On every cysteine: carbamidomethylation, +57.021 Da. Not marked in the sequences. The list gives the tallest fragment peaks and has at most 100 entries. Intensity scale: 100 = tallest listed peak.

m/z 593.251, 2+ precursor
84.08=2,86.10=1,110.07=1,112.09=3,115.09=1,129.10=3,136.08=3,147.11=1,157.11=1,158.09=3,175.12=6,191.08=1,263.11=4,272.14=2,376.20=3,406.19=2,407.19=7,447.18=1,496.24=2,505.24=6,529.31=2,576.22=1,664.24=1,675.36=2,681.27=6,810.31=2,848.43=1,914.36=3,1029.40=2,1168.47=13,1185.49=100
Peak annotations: 175.12 [y1+ +R], 376.20 [y4+ +SGG], 505.24 [y5+ +E], 914.36 [y8+ +YMD], 1029.40 [y9+ +D], 272.14 [b2+ +RD], 681.27 [b5+ +YMD], 810.31 [b6+ +E], 157.11 [y1-H2O+], 158.09 [y1-NH3+], 664.24 [b5-NH3+], 1185.49 [p+], 112.09 [Imm-R-NH3], 136.08 [Imm-Y]
ID: RDYMDESGGR (99%)
Modified residues: none; Theoretical neutral mass: 1184.4880 Da; Explained intensity: 76%; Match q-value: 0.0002; Protein: Oxidoreductase (SRIMR7_22680, A0ABY3Z624); Location: 246-255; Taxon: Streptomyces rimosus; Neutral mass: 1184.487 Da

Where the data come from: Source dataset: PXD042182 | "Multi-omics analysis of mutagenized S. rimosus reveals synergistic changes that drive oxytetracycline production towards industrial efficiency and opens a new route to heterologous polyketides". Sample from Streptomyces rimosus subsp. rimosus. Sample conditions: material: cells. Proteolysis was carried out with trypsin. The instrument in this experiment was Q Exactive HF. Processing: isotope clusters collapsed and converted to charge 1; other peaks left as measured.